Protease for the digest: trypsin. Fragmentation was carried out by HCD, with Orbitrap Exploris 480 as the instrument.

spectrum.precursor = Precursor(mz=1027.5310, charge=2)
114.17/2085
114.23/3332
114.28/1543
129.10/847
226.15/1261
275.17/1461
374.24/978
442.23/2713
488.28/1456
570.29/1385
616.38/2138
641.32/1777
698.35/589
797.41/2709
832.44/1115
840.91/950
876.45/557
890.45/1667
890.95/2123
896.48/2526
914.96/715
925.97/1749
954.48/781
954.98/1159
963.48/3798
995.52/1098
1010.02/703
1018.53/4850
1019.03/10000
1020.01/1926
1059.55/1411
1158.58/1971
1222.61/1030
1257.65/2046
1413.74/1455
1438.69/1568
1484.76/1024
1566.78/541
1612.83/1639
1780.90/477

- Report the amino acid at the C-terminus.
  The residue is lysine (K).

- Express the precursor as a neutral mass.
  2053.047 Da, the result of (m/z minus 1.00728) times 2.

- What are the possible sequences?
  KPTDGAAGVVYYTDKNVAGK (prob. 0.99)

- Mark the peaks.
  275.17 = y3 | 374.24 = y4 | 488.28 = y5 | 616.38 = y6 | 995.52 = y9 | 1158.58 = y10 | 1257.65 = y11 | 1413.74 = y13 | 1484.76 = y14 | 1612.83 = y16 | 914.96 = y18^2 | 963.48 = y19^2 | 226.15 = b2 | 442.23 = b4 | 570.29 = b6 | 641.32 = b7 | 698.35 = b8 | 797.41 = b9 | 896.48 = b10 | 1059.55 = b11 | 1222.61 = b12 | 1438.69 = b14 | 1566.78 = b15 | 840.91 = b16^2 | 890.45 = b17^2 | 925.97 = b18^2 | 954.48 = b19^2 | 129.10 = y1-H2O | 954.98 = y19-NH3^2 | 1018.53 = precursor-H2O^2 | 1019.03 = precursor-NH3^2 | 890.95 = b17^2 13C

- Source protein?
  Cell surface protein (BILFYP9_03248, A0A6N2WDJ3, Bacteroides intestinalis), residues 718 to 737 (not unique: other genes encoding it, 6).